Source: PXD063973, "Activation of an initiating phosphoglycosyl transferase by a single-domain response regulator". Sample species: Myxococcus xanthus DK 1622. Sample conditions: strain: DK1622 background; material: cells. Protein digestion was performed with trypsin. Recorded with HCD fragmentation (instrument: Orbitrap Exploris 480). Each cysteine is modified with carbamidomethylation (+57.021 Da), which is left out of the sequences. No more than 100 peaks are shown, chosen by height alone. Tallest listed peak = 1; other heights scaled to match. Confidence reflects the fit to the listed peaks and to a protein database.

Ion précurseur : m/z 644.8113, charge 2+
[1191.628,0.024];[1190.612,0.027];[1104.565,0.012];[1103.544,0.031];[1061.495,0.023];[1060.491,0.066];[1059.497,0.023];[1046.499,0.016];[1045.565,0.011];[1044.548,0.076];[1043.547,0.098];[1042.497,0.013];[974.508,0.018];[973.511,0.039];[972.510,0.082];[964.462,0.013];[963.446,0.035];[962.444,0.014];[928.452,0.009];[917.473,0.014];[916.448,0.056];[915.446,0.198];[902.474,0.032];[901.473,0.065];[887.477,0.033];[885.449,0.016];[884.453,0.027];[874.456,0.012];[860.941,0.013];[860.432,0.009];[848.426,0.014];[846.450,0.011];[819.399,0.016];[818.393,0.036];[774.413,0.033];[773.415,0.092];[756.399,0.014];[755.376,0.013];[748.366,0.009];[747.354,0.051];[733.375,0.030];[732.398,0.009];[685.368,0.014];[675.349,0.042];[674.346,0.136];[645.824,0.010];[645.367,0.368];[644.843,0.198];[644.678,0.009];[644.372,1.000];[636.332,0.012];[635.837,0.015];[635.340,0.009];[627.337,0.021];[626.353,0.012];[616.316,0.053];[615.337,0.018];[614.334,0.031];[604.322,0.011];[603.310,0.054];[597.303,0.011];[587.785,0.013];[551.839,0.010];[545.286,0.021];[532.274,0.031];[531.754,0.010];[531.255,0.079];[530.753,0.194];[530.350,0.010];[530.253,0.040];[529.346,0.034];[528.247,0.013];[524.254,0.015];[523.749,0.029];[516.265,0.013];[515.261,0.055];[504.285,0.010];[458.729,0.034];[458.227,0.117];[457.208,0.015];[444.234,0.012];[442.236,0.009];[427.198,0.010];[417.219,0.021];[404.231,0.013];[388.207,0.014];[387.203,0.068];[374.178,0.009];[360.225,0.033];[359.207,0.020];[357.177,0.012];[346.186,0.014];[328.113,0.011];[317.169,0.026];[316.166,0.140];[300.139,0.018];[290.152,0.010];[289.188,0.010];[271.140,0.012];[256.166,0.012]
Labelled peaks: 915.446: y_10; 458.227: y_10^2+; 916.448: y_10 M+1; 616.316: y_7; 747.354: y_8; 818.393: y_9; 458.729: y_10^2+ M+1; 523.749: y_11^2+; 417.219: y_5; 545.286: y_6; 300.139: int. MPA; 819.399: y_9 M+1; 1046.499: y_11; 524.254: y_11^2+ M+1; 346.186: y_4; 528.247: y_6-NH3; 271.140: int. AQA; 374.178: b_3
Possible peptides:
  ELMPAMAQAGGGR 0.98
Modifications: none; Theoretical neutral mass: 1287.6064 Da; Mass error: +1.3 ppm; Share of listed intensity explained: 16%; From protein: NAD-dependent epimerase/dehydratase family protein (MXAN_1416, Q1DCF0); Location: 119-131; Species: Myxococcus xanthus; Order not fixed by the main ion series: E1-L2, G10-R13